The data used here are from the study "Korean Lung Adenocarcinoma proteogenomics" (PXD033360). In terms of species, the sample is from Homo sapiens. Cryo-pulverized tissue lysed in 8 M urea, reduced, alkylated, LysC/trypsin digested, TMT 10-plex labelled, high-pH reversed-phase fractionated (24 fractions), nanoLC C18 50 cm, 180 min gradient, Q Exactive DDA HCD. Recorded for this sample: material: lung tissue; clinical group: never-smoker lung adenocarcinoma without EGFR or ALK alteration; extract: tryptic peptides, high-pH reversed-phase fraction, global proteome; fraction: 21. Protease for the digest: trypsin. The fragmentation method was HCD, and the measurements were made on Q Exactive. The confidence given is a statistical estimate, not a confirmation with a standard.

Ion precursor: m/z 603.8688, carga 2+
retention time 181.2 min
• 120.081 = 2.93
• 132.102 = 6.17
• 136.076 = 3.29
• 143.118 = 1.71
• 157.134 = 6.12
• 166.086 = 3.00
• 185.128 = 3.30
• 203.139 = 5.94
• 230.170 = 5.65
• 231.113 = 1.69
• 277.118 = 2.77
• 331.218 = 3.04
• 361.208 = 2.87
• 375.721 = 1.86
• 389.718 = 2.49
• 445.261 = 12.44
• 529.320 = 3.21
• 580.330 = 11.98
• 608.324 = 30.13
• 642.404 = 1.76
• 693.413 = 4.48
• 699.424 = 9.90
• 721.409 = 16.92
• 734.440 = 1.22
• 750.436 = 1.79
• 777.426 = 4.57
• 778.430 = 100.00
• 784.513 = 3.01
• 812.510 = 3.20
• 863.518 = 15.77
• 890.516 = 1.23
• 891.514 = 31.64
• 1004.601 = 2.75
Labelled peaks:
* 778.430 = b5
* 891.514 = b6
* 608.324 = b3
* 721.409 = b4
* 863.518 = a6
* 445.261 = b2
* 580.330 = a3
* 132.102 = y1
* 203.139 = y2
* 230.170 = intact tag
* 693.413 = a4
* 185.128 = y2-H2O
* 136.076 = immonium Y
* 331.218 = b1
* 1004.601 = b7
* 750.436 = a5
ID: [TMT6plex]-TNYLGLLAI
Chance of being right: 0.99
Modified residues: a TMT 6/10/11-plex tag on the N-terminus
Theoretical neutral mass: 1205.7223 Da
Bond coverage: 8 of 8
Protein match: Eosinophil peroxidase (EPX, P11678)
Species: Homo sapiens
Precursor neutral mass: 1205.723 Da
Residues the ladder does not order: none